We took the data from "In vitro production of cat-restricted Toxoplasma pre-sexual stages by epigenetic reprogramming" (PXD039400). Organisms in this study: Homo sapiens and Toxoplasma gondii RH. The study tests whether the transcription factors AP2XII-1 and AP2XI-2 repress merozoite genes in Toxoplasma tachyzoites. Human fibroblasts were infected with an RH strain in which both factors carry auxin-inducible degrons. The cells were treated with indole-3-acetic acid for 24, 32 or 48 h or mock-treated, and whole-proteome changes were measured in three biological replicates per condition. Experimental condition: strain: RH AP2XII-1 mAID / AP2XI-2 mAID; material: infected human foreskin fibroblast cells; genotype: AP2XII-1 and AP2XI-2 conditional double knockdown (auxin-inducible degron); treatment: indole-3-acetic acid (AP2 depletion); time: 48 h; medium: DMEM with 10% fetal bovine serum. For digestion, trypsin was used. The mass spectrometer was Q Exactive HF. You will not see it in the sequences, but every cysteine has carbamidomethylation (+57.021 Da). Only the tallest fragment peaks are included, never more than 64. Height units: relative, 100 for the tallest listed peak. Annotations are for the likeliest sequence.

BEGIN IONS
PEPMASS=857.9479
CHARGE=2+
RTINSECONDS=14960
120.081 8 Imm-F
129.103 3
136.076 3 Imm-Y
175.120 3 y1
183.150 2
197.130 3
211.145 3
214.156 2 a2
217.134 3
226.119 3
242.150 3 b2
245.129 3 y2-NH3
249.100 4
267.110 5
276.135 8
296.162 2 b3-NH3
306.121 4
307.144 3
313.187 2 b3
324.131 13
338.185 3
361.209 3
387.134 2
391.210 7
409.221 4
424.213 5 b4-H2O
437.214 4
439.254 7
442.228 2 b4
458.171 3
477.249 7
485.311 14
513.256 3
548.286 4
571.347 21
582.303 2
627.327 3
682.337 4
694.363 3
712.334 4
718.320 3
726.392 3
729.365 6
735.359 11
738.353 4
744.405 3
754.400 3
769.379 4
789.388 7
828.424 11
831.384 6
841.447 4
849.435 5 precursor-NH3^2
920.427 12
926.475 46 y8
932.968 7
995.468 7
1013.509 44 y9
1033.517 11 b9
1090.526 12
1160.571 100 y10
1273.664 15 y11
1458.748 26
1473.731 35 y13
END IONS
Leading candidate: QLAEIFSPFYSGLSR (99%)
Modifications: none
Error: +5.0 ppm
Backbone bonds with an ion: 8 of 14
Observed mass: 1713.881 Da
Stretches of unproven order: Q1-L2, P8-F9, Y10-S14
Looks chimeric with: EHGIPLLDVTDSKELGEWAGLCK [z=3] - 267.11 b2, 307.14 y2, 324.13 b3, 437.21 b4, 477.25 y4, 548.29 y5, 920.43 y8